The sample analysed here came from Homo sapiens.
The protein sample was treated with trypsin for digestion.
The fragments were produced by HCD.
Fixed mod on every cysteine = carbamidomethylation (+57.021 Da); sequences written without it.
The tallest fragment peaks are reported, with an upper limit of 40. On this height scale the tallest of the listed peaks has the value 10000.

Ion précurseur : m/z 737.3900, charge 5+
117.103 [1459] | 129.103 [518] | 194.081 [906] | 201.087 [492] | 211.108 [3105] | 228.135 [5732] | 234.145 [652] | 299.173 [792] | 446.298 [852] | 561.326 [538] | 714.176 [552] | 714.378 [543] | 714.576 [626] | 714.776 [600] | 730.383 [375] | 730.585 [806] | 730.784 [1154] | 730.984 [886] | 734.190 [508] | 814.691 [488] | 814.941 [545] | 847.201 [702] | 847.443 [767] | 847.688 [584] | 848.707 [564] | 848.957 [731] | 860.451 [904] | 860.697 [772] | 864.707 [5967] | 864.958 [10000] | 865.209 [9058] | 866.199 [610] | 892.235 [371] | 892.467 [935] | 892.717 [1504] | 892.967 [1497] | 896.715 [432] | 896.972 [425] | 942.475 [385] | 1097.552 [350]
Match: VQAELDETKIILHNTM[Oxidation]ESLLERGEKLDDLVSK - 60% / something else - 40%
Observed mass: 3681.914 Da
Fragment annotation: {"234.145": "y2", "446.298": "y4", "561.326": "y5", "228.135": "b2", "299.173": "b3", "129.103": "y1-18", "211.108": "b2-17"}